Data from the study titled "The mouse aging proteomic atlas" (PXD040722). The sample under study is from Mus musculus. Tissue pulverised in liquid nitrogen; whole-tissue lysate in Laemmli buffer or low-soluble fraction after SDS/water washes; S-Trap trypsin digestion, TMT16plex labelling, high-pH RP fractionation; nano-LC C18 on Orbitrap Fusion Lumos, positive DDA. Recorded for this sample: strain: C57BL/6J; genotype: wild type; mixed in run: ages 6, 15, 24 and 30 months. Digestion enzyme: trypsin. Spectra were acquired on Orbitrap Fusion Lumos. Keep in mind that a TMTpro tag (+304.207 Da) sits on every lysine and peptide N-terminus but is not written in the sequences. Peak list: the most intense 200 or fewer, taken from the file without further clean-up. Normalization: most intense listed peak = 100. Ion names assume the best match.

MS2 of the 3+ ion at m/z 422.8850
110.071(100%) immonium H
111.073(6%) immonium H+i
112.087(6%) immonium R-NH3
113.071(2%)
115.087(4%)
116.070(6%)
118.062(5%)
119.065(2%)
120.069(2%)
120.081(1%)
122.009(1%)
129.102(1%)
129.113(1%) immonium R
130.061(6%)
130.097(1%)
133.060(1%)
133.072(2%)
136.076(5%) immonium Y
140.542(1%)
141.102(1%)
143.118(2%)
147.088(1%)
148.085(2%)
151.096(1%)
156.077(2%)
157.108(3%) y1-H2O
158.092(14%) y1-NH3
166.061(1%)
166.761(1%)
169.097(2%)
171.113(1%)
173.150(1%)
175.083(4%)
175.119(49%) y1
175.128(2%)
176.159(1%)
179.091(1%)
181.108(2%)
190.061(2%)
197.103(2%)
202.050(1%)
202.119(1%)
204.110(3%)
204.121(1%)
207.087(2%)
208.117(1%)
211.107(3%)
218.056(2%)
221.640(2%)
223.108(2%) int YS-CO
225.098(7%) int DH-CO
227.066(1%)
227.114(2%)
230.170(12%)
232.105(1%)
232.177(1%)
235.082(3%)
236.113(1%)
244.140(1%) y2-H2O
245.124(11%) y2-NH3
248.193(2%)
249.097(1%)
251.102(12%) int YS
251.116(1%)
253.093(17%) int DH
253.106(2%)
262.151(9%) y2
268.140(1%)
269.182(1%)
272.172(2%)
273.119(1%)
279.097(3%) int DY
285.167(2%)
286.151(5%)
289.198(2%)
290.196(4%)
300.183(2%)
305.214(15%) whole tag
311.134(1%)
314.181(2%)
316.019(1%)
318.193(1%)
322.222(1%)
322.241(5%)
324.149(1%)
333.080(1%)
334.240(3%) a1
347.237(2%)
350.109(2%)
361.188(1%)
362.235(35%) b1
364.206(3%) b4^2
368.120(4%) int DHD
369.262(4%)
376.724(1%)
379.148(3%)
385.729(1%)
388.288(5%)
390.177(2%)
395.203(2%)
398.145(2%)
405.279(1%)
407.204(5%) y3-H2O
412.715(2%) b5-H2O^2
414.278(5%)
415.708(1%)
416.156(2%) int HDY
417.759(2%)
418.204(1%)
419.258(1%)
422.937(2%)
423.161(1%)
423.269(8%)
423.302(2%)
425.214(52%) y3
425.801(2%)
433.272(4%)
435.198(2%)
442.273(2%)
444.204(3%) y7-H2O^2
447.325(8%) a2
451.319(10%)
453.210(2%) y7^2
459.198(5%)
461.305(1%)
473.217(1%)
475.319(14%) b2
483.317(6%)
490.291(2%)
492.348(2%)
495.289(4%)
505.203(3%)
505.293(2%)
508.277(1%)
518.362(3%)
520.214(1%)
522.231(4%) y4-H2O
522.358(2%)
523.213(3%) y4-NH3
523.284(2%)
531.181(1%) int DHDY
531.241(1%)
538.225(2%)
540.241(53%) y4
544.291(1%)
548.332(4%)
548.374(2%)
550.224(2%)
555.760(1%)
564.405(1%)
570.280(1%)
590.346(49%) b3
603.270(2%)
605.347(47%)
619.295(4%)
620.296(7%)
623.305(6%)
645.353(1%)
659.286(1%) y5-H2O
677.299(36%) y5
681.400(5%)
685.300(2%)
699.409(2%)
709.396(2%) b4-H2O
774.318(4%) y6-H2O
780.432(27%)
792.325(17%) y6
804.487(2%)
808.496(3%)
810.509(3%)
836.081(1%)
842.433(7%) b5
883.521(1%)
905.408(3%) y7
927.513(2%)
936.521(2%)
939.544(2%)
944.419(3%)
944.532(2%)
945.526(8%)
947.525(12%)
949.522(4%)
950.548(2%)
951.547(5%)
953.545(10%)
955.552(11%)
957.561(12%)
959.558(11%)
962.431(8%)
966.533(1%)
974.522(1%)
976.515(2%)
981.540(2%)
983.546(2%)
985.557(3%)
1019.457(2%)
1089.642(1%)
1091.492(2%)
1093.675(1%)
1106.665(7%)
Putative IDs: {"GLDHDYSR": "99%"}
Calculated monoisotopic mass: 1265.6325 Da
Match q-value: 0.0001